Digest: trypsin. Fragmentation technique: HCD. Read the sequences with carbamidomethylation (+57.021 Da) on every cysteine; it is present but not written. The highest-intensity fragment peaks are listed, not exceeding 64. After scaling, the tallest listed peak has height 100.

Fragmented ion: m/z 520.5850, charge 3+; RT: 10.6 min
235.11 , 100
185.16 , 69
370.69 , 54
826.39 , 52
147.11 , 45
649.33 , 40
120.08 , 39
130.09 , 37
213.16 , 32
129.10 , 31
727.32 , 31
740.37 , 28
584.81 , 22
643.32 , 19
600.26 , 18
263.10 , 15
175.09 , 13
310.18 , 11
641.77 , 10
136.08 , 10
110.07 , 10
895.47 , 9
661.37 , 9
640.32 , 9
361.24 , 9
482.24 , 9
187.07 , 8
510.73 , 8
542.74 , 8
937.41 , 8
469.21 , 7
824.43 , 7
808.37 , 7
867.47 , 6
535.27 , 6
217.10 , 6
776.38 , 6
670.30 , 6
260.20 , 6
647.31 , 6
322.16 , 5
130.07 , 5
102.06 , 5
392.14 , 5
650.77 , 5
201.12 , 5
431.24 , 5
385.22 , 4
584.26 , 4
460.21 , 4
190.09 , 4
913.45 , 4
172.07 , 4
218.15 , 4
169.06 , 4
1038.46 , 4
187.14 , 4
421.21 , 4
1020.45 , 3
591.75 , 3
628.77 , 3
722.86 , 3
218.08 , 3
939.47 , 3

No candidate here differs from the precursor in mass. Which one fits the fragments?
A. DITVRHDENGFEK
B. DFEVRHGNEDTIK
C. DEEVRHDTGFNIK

B: DFEVRHGNEDTIK. Ion matches (b and y): 2 for A, 13 for B and 4 for C.

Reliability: 99%
Identified fragments: {"102.06": "E immonium", "110.07": "H immonium", "120.08": "F immonium", "129.10": "y1-H2O", "130.09": "y1-NH3", "147.11": "y1", "235.11": "a2", "260.20": "y2", "263.10": "b2", "361.24": "y3", "385.22": "internal-EVR", "392.14": "b3", "482.24": "y12 3+", "535.27": "y9 2+", "542.74": "b9 2+", "584.81": "y10 2+", "591.75": "b10-NH3 2+", "600.26": "b10 2+", "640.32": "y11-H2O 2+", "641.77": "b11-H2O 2+", "647.31": "b5", "649.33": "y11 2+", "722.86": "y12 2+", "776.38": "y7"}